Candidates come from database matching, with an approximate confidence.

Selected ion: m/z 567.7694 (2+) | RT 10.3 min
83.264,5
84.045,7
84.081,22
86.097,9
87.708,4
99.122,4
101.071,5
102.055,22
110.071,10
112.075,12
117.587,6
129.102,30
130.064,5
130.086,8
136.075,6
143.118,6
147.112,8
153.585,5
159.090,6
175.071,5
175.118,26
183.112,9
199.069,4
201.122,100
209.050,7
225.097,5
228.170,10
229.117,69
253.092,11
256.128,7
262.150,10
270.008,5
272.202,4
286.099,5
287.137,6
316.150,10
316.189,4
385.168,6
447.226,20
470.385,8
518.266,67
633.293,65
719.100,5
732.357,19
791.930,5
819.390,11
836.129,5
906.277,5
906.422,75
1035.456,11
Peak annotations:
175.12: y1 +R
262.15: y2 +S
447.23: y4 +GQ
518.27: y5 +A
633.29: y6 +D
732.36: y7 +V
819.39: y8 +S
906.42: y9 +S
1035.46: y10 +E
229.12: b2 +VE
316.15: b3 +S
385.17: b4-H2O
201.12: a2
175.07: int. SS
84.05: imm E-H2O
101.07: imm Q
102.06: imm E
Sequences that fit:
- VESSVDAGQSR [0.99]
Elemental formula: C44H75N15O20
Monoisotopic mass: 1133.5313 Da
Bonds covered: 9 of 10
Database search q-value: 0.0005
Protein: Pentapeptide repeat-containing protein (NITMOv2_1338, A0A0K2G9W8)
Residues: 29-39
Organism: Nitrospira moscoviensis
Residues whose order the peaks leave open: G8-Q9

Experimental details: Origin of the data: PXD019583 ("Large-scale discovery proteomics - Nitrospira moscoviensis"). The sample originates from Nitrospira moscoviensis. The sample: run type: fraction series; strain: M-1; genome: NZ_CP011801.1; material: cells; medium: NOB mineral salts medium with nitrite; setting: membrane bioreactor, steady state; extract: soluble protein fraction, high pH reversed-phase fractionated; fraction: high pH fraction 1. Digestion was done with trypsin. Run on Q Exactive.